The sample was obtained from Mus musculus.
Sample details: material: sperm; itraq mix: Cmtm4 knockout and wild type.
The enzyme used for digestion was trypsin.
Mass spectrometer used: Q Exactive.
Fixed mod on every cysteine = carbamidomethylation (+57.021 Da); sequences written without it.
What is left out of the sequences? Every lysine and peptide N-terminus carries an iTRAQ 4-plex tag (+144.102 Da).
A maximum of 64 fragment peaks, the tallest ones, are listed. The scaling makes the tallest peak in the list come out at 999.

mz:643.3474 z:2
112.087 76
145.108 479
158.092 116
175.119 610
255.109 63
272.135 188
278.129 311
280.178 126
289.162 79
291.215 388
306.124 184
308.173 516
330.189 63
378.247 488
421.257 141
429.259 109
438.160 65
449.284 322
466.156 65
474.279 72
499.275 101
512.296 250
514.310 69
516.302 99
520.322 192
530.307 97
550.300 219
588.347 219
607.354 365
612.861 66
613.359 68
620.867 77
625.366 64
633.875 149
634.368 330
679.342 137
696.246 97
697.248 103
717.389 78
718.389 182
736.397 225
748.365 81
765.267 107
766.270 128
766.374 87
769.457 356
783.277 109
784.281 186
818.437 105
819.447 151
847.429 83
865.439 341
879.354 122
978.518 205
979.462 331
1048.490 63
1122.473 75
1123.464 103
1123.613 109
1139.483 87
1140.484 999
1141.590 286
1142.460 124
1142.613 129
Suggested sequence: YIEESAASK
Estimated confidence: 0.99
Mods: only the fixed ones
Molecular formula: C51[13C]6H92N12[15N]2O19
Mass error: -0.2 ppm
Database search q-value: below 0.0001
Source protein: Mitochondrial proton/calcium exchanger protein (Letm1, Q9Z2I0)
Measured neutral mass: 1284.680 Da
Order not shown by the fragments: none
Assigned peaks: 145.11 cleaved tag; 280.18 a(1); 291.22 y(1); 308.17 b(1); 378.25 y(2); 421.26 b(2); 449.28 y(3); 520.32 y(4); 550.30 b(3); 607.35 y(5); 679.34 b(4); 718.39 y(6)-H2O; 736.40 y(6); 748.37 b(5)-H2O; 766.37 b(5); 847.43 y(7)-H2O; 865.44 y(7); 978.52 y(8)